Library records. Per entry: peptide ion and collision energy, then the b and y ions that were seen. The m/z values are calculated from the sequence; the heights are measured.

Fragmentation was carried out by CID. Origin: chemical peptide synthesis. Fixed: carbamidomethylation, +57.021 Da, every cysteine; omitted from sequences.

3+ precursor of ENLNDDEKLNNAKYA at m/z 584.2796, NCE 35
697.831,999 y12^2;
566.293,809 y5;
640.810,759 y11^2;
754.373,360 y13^2;
680.336,290 y6;
525.783,250 y9^2;
461.261,160 y8^2;
452.250,150 y4;
253.118,100 y2;
471.220,100 b4;
340.672,90 y6^2;
381.213,90 y3;
536.251,90 b9^2;
749.860,90 b13^2;
397.214,70 y7^2;
793.420,60 y7;
831.392,60 b14^2;
685.813,50 b12^2;
244.093,40 b2;
357.177,40 b3;
830.316,40 b7;
226.629,30 y4^2;
701.274,30 b6;
811.394,30 y14^2;
283.650,20 y5^2;
650.294,20 b11^2;
921.515,10 y8

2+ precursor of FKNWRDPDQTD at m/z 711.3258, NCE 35
847.421,999 b6;
575.231,579 y5;
1146.481,330 y9;
644.807,310 b10^2;
594.283,280 b9^2;
1059.501,250 b8;
1032.438,120 y8;
576.293,110 b4;
732.394,110 b5;
690.258,90 y6;
530.254,80 b8^2;
846.359,80 y7;
637.792,70 y10^2;
276.171,60 b2;
363.151,60 y3;
1187.559,40 b9;
390.214,30 b3;
423.683,20 y7^2;
573.744,20 y9^2;
235.092,10 y2;
944.474,10 b7

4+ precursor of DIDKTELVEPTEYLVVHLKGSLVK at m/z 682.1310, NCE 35
561.666,999 y15^3;
841.996,979 y15^2;
815.415,260 b7;
906.517,250 y16^2;
1043.526,170 b9;
914.483,150 b8;
742.945,90 y13^2;
604.680,80 y16^3;
793.469,70 y14^2;
752.095,60 y20^3;
457.745,50 b8^2;
522.266,50 b9^2;
540.350,40 y10^2;
637.703,40 y17^3;
702.330,40 b6;
794.793,40 y21^3;
827.448,40 b22^3;
956.051,40 y17^2;
596.892,30 y11^2;
229.118,20 b2;
408.211,20 b7^2;
472.240,20 b4;
490.816,20 y9^2;
503.319,20 y5;
631.414,20 y6;
744.498,20 y7;
823.912,20 b14^2;
860.470,20 b23^3;
881.557,20 y8;
573.288,10 b5;
621.317,10 b11^2;
661.342,10 b17^3;
789.753,10 b21^3

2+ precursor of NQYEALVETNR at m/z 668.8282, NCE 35
519.252,999 y4;
1094.548,725 y9;
618.321,606 y5;
818.404,523 b7;
719.336,476 b6;
802.442,452 y7;
931.484,392 y8;
731.405,333 y6;
390.210,262 y3;
535.215,262 b4;
243.109,238 b2;
606.252,214 b5;
406.172,202 b3;
611.807,202 y10^2;
947.447,166 b8;
289.162,71 y2;
1048.495,71 b9;
1162.537,48 b10;
547.777,36 y9^2;
466.246,24 y8^2

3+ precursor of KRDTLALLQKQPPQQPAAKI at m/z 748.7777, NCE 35
949.547,999 y9;
648.393,649 b11^2;
873.505,400 b15^2;
993.068,400 b18^2;
584.364,250 b10^2;
499.324,150 y5;
1039.626,150 b9;
957.550,140 b17^2;
911.567,120 b8;
696.920,110 b12^2;
1167.721,110 b10;
475.277,100 y9^2;
798.483,100 b7;
809.475,90 b14^2;
520.317,80 b9^2;
852.494,80 y8;
685.399,70 b6;
1077.605,70 y10;
400.230,50 b3;
603.354,50 y11^2;
1295.779,50 b11;
539.306,40 y10^2;
1057.116,40 b19^2;
1205.700,40 y11;
456.287,30 b8^2;
614.362,30 b5;
667.383,30 y12^2;
723.925,30 y13^2;
922.031,30 b16^2;
260.197,20 y2;
331.234,20 y3;
627.382,20 y6;
923.051,20 y17^2;
980.565,20 y18^2;
1058.615,20 y19^2;
755.441,10 y7;
780.467,10 y14^2;
872.528,10 y16^2

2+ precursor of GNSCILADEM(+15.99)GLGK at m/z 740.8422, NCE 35
836.382,999 y8;
949.466,889 y9;
765.345,599 y7;
1277.550,270 b12;
655.310,230 y12^2;
650.318,210 y6;
1062.550,210 y10;
645.302,200 b6;
716.340,190 b7;
712.331,170 y13^2;
532.218,160 b5;
521.275,130 y5;
611.794,120 y11^2;
374.240,100 y4;
831.367,90 b8;
1107.445,80 b10;
960.409,70 b9;
1222.581,60 y11;
1334.572,60 b13;
1164.466,40 b11;
259.104,30 b3;
317.218,30 y3;
419.134,30 b4;
531.779,30 y10^2;
1309.613,30 y12;
383.176,20 y7^2

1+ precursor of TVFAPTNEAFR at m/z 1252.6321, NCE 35
834.410,999 y7;
393.224,509 y3;
905.448,440 y8;
1052.516,310 y9;
522.267,180 y4;
1151.584,180 y10;
860.415,130 b8;
636.310,90 y5;
737.358,70 y6;
931.452,60 b9;
617.329,50 b6;
731.372,50 b7;
1078.520,30 b10

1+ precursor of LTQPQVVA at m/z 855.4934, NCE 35
766.446,999 b7;
513.303,679 y5;
667.377,669 b6;
641.362,80 y6;
568.309,30 b5;
343.198,10 b3

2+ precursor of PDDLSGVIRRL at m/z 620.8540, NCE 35
514.814,999 y9^2;
457.301,739 y8^2;
400.759,190 y7^2;
555.307,90 b10^2;
328.114,50 b3;
585.251,40 b6;
572.328,30 y10^2;
441.198,20 b4;
528.230,20 b5;
953.505,20 b9;
288.203,10 y2;
328.732,10 y5^2;
800.510,10 y7

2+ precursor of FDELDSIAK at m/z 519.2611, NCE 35
775.420,999 y7;
263.103,519 b2;
646.377,500 y6;
533.293,450 y5;
890.447,290 y8;
505.229,280 b4;
392.145,220 b3;
418.266,210 y4;
891.409,150 b8;
620.256,110 b5;
218.150,80 y2;
445.727,80 y8^2;
388.213,50 y7^2;
331.234,40 y3;
820.372,30 b7;
707.288,20 b6;
323.692,10 y6^2

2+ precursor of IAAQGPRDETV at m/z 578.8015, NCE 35
520.262,999 b10^2;
773.379,862 y7;
486.741,646 y9^2;
972.474,392 y9;
716.357,372 y6;
938.469,274 b9;
901.437,235 y8;
384.224,196 b4;
451.222,196 y8^2;
469.738,176 b9^2;
185.128,137 b2;
463.203,137 y4;
219.134,118 y2;
441.246,118 b5;
522.259,118 y10^2;
256.166,98 b3;
405.217,78 b8^2;
809.426,78 b8;
1039.517,78 b10;
1043.512,78 y10;
694.399,59 b7;
348.177,20 y3;
538.298,20 b6

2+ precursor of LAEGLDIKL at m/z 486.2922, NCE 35
787.456,999 y7;
658.413,480 y6;
373.281,450 y3;
185.128,430 b2;
712.388,390 b7;
420.745,380 b8^2;
260.197,320 y2;
840.483,320 b8;
599.304,300 b6;
858.493,170 y8;
314.171,130 b3;
429.750,120 y8^2;
601.392,110 y5;
394.232,100 y7^2;
371.193,80 b4;
329.710,10 y6^2